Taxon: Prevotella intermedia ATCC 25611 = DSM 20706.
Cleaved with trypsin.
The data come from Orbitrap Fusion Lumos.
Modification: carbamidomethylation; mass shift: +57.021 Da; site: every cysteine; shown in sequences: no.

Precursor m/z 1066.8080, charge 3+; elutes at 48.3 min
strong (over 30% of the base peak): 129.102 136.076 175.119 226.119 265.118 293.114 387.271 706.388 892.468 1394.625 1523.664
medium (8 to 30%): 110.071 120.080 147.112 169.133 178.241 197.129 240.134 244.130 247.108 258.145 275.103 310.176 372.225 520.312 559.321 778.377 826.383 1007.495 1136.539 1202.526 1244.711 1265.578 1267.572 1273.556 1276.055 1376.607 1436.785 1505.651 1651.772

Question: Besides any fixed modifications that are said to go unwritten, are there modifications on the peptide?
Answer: None.

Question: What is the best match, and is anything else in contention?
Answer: EYIDKFDYTDEQKEEEEDWFGDLVR (prob. 0.99)

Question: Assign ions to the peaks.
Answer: 120.080 imm(F), 136.076 imm(Y), 175.119 y1, 240.134 internal-KE-H2O, 244.130 internal-DK, 258.145 internal-KE, 265.118 a2, 275.103 b2-H2O, 293.114 b2, 387.271 y3, 559.321 y5, 706.388 y6, 778.377 b6-H2O, 826.383 y13++, 892.468 y7, 1007.495 y8, 1136.539 y9, 1265.578 y10, 1376.607 y11-H2O, 1394.625 y11, 1505.651 y12-H2O, 1523.664 y12, 1651.772 y13